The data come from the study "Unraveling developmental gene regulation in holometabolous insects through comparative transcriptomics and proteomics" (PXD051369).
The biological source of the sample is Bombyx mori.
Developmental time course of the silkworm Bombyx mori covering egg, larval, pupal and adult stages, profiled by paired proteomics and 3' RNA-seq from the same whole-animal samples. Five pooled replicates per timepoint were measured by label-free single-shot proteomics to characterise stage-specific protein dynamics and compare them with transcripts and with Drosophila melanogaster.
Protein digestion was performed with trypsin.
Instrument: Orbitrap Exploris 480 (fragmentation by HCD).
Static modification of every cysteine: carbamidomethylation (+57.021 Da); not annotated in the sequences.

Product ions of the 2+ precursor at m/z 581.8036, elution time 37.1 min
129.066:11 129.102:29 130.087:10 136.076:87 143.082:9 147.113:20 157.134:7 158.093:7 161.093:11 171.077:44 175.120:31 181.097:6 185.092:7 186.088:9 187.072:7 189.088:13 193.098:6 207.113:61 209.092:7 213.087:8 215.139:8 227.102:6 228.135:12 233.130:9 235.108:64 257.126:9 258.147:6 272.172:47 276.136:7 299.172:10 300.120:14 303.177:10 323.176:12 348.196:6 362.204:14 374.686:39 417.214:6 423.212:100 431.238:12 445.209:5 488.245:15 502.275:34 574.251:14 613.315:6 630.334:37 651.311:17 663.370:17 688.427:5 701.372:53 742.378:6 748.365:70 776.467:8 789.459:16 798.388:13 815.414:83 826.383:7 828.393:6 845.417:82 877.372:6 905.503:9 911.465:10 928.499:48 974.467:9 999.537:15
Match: YALNAQAQQR (firm, 99%)
PTMs: none; Explained intensity: 44%; Cleavages seen: 9 of 9; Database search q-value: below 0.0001; Measured neutral mass: 1161.593 Da; Order not shown by the fragments: none
Marked peaks:
129.066 11 ?
129.102 29 ?
130.087 10 ?
136.076 87 imm Y
143.082 9 ?
147.113 20 ?
157.134 7 ?
158.093 7 y1-NH3
161.093 11 ?
171.077 44 ?
175.120 31 y1
181.097 6 ?
185.092 7 ?
186.088 9 internal NA
187.072 7 ?
189.088 13 ?
193.098 6 ?
207.113 61 a2
209.092 7 ?
213.087 8 ?
215.139 8 ?
227.102 6 ?
228.135 12 internal LN
233.130 9 ?
235.108 64 b2
257.126 9 ?
258.147 6 ?
272.172 47 ?
276.136 7 ?
299.172 10 internal ALN
300.120 14 ?
303.177 10 y2
323.176 12 ?
348.196 6 b3
362.204 14 ?
374.686 39 ?
417.214 6 ?
423.212 100 ?
431.238 12 y3
445.209 5 b4-NH3
488.245 15 ?
502.275 34 y4
574.251 14 ?
613.315 6 ?
630.334 37 y5
651.311 17 ?
663.370 17 ?
688.427 5 ?
701.372 53 y6
742.378 6 ?
748.365 70 ?
776.467 8 ?
789.459 16 ?
798.388 13 y7-NH3
815.414 83 y7
826.383 7 ?
828.393 6 ?
845.417 82 ?
877.372 6 ?
905.503 9 ?
911.465 10 y8-NH3
928.499 48 y8
974.467 9 ?
999.537 15 y9
Apparently also in the isolation window: AGQEISTISQK/2 at m/z 581.31, with b2 129.066, y1 147.113, b3 257.126, y3 362.204, y6 663.370, y8 905.503